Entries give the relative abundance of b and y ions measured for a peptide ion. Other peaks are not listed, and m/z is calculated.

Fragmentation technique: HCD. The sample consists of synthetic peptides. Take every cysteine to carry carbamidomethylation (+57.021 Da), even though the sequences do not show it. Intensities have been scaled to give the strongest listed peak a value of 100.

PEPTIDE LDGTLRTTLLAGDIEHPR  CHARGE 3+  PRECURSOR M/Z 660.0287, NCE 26
175.119 6 y(1)
205.119 4 y(3)^2+
229.118 24 b(2)
272.172 32 y(2)
326.182 7 y(5)^2+
383.696 6 y(6)^2+
409.231 20 y(3)
412.206 19 y(7)^2+
429.738 5 b(8)^2+
447.725 41 y(8)^2+
486.280 32 b(9)^2+
504.267 22 y(9)^2+
538.273 34 y(4)
542.822 28 b(10)^2+
560.809 4 y(10)^2+
578.340 7 b(11)^2+
651.357 63 y(5)
664.364 12 b(13)^2+
757.420 5 b(7)
766.384 19 y(6)
823.406 100 y(7)
853.957 21 b(16)^2+
858.468 23 b(8)
875.484 41 y(16)^2+
894.443 79 y(8)
932.997 26 y(17)^2+
971.552 61 b(9)
1007.527 19 y(9)
1084.636 34 b(10)
1327.722 7 b(13)

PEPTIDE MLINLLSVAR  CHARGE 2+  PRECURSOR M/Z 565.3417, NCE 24
175.119 4 y(1)
245.132 100 b(2)
246.156 8 y(2)
329.716 1 y(6)^2+
345.224 7 y(3)
358.216 21 b(3)
386.737 1 y(7)^2+
432.257 49 y(4)
443.279 24 y(8)^2+
472.259 20 b(4)
499.821 5 y(9)^2+
545.341 74 y(5)
585.343 21 b(5)
658.425 28 y(6)
698.427 6 b(6)
772.468 98 y(7)
785.459 1 b(7)
884.527 1 b(8)
885.552 97 y(8)
955.565 1 b(9)
998.636 11 y(9)

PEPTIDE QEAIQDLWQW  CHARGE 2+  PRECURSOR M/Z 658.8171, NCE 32
205.097 100 y(1)
329.146 79 b(3)
333.156 30 y(2)
442.230 29 b(4)
685.315 87 b(6)
798.399 54 b(7)

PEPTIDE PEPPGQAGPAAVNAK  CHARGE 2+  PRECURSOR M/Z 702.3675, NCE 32
147.113 2 y(1)
218.150 3 y(2)
227.103 6 b(2)
324.155 1 b(3)
332.193 4 y(3)
335.698 1 y(7)^2+
421.208 1 b(4)
431.261 1 y(4)
478.230 1 b(5)
502.298 1 y(5)
540.793 9 y(12)^2+
573.336 1 y(6)
589.320 100 y(13)^2+
606.288 1 b(6)
670.388 2 y(7)
677.325 1 b(7)
727.410 4 y(8)
734.347 1 b(8)
798.447 4 y(9)
926.505 1 y(10)
973.474 1 b(11)
983.527 3 y(11)
1072.542 1 b(12)
1080.580 6 y(12)
1177.632 4 y(13)

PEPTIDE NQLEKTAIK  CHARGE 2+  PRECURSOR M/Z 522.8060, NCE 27
147.113 38 y(1)
243.109 77 b(2)
260.197 9 y(2)
331.234 6 y(3)
356.193 18 b(3)
393.211 2 b(7)^2+
401.755 4 y(7)^2+
432.282 12 y(4)
465.785 24 y(8)^2+
485.235 11 b(4)
560.377 16 y(5)
613.330 2 b(5)
689.419 45 y(6)
714.378 4 b(6)
785.415 15 b(7)
802.503 100 y(7)
898.499 24 b(8)
930.562 1 y(8)

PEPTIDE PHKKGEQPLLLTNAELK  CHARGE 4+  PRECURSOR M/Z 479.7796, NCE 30
147.113 27 y(1)
235.119 17 b(2)
260.197 28 y(2)
338.187 5 y(6)^2+
389.239 7 y(3)
403.219 21 b(7)^2+
448.266 7 b(12)^3+
451.746 18 b(8)^2+
460.277 24 y(4)
508.288 68 b(9)^2+
564.830 100 b(10)^2+
574.320 38 y(5)
621.372 29 b(11)^2+
675.367 53 y(6)
677.373 4 b(6)
788.451 14 y(7)
805.432 11 b(7)
901.535 4 y(8)